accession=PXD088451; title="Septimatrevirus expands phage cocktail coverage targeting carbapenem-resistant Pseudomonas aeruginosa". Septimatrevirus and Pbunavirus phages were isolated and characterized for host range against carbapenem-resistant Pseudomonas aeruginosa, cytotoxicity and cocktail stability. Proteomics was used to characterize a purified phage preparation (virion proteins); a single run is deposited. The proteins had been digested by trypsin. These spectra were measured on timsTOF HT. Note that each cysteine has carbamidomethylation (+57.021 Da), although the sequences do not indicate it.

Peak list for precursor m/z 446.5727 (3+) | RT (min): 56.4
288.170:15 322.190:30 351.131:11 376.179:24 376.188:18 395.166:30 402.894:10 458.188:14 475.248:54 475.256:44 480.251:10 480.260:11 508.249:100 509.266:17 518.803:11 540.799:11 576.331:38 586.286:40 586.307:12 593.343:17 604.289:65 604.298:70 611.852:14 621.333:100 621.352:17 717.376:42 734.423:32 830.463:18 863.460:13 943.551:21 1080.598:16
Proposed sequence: DAAHILIEVNDK (high, 99%)
Elemental formula: C58H96N16O20
Calculated mass: 1336.6987 Da
Backbone bonds with an ion: 9 of 11
Neutral mass: 1336.696 Da
Assignments:
376.179 y3
395.166 b4
458.188 EVND internal
475.248 y4
508.249 b5
540.799 y9^2
576.331 y10^2
586.286 y5-H2O
593.343 a6
604.298 y5
611.852 y11^2
621.333 b6
717.376 y6
734.423 b7
830.463 y7
863.460 b8
943.551 y8
1080.598 y9